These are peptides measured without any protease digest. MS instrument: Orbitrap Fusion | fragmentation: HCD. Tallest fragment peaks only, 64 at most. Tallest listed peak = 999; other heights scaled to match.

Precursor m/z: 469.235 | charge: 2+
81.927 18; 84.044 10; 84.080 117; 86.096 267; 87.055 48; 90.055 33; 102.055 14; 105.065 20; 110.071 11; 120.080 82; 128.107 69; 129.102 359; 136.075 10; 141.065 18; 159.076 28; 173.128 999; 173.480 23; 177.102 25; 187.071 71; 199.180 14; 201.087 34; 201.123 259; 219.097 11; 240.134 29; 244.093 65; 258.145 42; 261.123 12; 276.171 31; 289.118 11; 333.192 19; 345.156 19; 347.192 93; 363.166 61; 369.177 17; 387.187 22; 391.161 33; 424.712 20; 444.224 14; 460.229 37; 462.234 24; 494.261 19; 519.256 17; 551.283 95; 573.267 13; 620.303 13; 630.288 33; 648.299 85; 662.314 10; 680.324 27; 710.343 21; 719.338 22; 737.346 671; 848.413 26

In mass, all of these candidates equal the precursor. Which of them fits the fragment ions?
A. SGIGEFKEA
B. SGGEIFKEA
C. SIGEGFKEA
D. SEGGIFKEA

It's C: SIGEGFKEA.

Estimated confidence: 0.99
Peak identities:
- 84.044: imm E-H2O
- 84.080: imm K-NH3
- 86.096: imm L/I
- 90.055: y1
- 102.055: imm E
- 120.080: imm F
- 159.076: internal-GE-CO
- 173.128: a2
- 187.071: internal-GE
- 201.087: y2-H2O
- 201.123: b2
- 219.097: y2
- 240.134: b3-H2O
- 244.093: internal-GEG
- 258.145: b3
- 276.171: internal-FK
- 333.192: internal-GFK
- 347.192: y3
- 369.177: y7++
- 387.187: b4
- 391.161: internal-GEGF
- 424.712: b8++
- 460.229: p-H2O++
- 462.234: internal-EGFK
- 494.261: y4
- 551.283: y5
- 573.267: b6-H2O
- 662.314: y6-H2O
- 680.324: y6
- 719.338: y7-H2O
- 737.346: y7
- 848.413: b8